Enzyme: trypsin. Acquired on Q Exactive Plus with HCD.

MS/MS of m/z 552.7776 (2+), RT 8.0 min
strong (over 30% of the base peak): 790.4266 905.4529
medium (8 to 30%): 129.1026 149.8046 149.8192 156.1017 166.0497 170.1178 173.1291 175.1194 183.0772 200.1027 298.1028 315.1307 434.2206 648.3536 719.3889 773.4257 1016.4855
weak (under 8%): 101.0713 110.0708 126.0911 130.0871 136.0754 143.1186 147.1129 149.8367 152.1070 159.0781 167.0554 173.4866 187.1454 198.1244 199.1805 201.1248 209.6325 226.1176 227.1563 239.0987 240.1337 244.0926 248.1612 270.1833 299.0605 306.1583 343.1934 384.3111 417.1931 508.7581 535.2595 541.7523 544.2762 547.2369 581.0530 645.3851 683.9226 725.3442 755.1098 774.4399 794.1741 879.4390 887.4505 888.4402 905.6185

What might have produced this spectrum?
- AQDAAK[hydroxyisobutyryl]QMR | probable

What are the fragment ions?
101.07 immonium Q; 175.12 y1; 183.08 b2-17; 200.10 b2; 244.09 int(QD); 298.10 b3-17; 306.16 y2; 315.13 b3; 417.19 y3-17; 434.22 y3; 648.35 y4; 719.39 y5; 790.43 y6; 887.45 y7-18; 905.45 y7; 1016.49 y8-17

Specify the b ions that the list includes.
b2 and b3.

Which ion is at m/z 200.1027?
At m/z 200.1027: b2, corresponding to the first 2 residues (AQ), charge 1+.